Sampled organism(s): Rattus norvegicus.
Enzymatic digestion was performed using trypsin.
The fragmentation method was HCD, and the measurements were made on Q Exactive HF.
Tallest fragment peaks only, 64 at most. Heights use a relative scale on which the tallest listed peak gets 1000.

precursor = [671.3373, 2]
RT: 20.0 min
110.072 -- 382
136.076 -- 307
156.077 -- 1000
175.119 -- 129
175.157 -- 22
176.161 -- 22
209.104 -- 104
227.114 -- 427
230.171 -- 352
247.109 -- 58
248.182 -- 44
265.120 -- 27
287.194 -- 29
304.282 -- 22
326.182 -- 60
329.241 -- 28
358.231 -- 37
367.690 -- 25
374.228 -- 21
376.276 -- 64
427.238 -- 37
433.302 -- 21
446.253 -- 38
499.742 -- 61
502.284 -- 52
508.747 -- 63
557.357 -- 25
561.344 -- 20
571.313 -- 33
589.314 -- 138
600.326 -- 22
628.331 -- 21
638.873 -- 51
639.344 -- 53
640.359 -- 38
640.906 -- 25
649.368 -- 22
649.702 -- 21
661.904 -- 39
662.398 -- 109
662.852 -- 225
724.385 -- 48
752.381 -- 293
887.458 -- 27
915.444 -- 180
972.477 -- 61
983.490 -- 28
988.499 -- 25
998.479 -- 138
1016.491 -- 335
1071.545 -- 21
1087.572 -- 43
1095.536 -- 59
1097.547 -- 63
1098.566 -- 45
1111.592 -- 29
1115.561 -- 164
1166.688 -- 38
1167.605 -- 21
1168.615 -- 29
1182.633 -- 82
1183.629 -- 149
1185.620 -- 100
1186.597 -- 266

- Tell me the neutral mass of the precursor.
  1340.660 Da. Working: subtract the proton mass 1.00728 from the m/z, then multiply by 2.

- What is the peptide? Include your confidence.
  #1 [TMT6plex]-GSQSYYTVAH	99%

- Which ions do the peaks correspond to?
  110.072: Imm-H
136.076: Imm-Y
156.077: y1
209.104: y2-H2O
227.114: y2
230.171: intact tag
247.109: internal-YT-H2O
265.120: internal-YT
287.194: b1
326.182: y3
374.228: b2
502.284: b3
589.314: b4
724.385: a5
752.381: b5
915.444: b6
988.499: a7
998.479: b7-H2O
1016.491: b7
1087.572: a8
1097.547: b8-H2O
1115.561: b8
1186.597: b9

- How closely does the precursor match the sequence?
  The theoretical value, m/z 671.3355, yields a relative error of +2.7 ppm.

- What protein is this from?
  SWI/SNF-related matrix-associated actin-dependent regulator of chromatin a2 (Smarca2, Q6DUH4), residues 704 to 713; number of other genes with the same peptide: 1.

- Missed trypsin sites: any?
  No site was missed.